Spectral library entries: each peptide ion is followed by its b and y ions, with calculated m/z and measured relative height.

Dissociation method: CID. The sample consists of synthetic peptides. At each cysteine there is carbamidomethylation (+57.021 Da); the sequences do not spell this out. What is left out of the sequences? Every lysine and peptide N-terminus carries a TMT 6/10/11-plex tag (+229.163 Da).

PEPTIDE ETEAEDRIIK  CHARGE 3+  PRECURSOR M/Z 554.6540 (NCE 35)
359.213 50 b1
376.276 160 y1
379.776 500 y4 2+
437.290 999 y5 2+
460.260 20 b2
489.360 170 y2
530.759 120 b7 2+
537.329 210 y7 2+
587.301 30 b8 2+
589.303 170 b3
601.851 20 y8 2+
602.444 150 y3
643.843 40 b9 2+
652.375 60 y9 2+
660.340 80 b4
789.383 320 b5
904.410 150 b6

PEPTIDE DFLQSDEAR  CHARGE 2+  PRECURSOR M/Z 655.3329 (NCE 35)
246.156 430 y2
345.197 230 b1
375.199 500 y3
490.226 30 y4
492.266 160 b2
577.258 110 y5
605.350 260 b3
705.316 110 y6
733.408 290 b4
818.400 120 y7
820.440 100 b5
935.467 999 b6
965.469 340 y8
1064.510 679 b7
1135.547 160 b8

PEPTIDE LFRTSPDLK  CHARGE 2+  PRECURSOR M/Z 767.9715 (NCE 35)
343.254 20 b1
376.276 100 y1
489.360 999 y2
490.323 150 b2
523.795 130 b7 2+
596.848 10 y8 2+
604.387 60 y3
646.424 30 b3
701.440 80 y4
747.471 40 b4
788.472 40 y5
834.503 40 b5
889.519 50 y6
1045.620 60 y7
1046.583 919 b7
1159.667 60 b8
1192.689 20 y8

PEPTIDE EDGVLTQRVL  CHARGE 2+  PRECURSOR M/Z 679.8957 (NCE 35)
231.170 30 y2
359.213 140 b1
387.271 30 y3
414.769 10 y7 2+
443.279 10 y8 2+
474.240 909 b2
500.793 20 y9 2+
515.330 60 y4
531.261 110 b3
564.814 869 b8 2+
614.348 460 b9 2+
616.378 100 y5
630.330 390 b4
729.462 110 y6
743.414 330 b5
828.530 30 y7
844.461 110 b6
885.552 999 y8
972.520 70 b7
1000.579 150 y9
1128.621 10 b8

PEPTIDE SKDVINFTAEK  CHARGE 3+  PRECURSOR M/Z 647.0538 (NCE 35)
317.202 20 b1
337.734 20 b2 2+
376.276 210 y1
395.247 999 b3 2+
412.739 10 y5 2+
444.781 280 b4 2+
501.323 450 b5 2+
505.318 260 y2
526.303 20 y7 2+
558.345 739 b6 2+
575.837 40 y8 2+
576.355 420 y3
631.879 440 b7 2+
633.351 30 y9 2+
674.460 90 b2
677.403 450 y4
682.403 290 b8 2+
717.922 200 b9 2+
782.443 10 b10 2+
789.487 40 b3
811.980 30 y10 2+
824.472 190 y5
888.555 30 b4
938.514 170 y6
1001.640 50 b5
1051.599 60 y7
1115.682 20 b6
1150.667 160 y8
1262.751 10 b7

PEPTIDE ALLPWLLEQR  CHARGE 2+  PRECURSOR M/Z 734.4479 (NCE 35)
301.207 180 b1
303.178 200 y2
414.291 460 b2
432.220 20 y3
527.375 599 b3
527.806 70 y8 2+
545.304 30 y4
624.428 10 b4
658.388 40 y5
810.508 140 b5
844.468 30 y6
923.592 160 b6
941.520 999 y7
1036.676 130 b7
1054.604 240 y8
1165.718 340 b8
1167.688 200 y9
1293.777 50 b9

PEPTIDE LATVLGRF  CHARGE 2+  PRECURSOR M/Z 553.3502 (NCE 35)
166.086 10 y1
322.187 10 y2
343.254 300 b1
379.209 50 y3
414.291 200 b2
470.811 999 b7 2+
492.293 100 y4
515.339 220 b3
591.361 100 y5
614.407 559 b4
692.409 260 y6
727.492 480 b5
763.446 629 y7
784.513 230 b6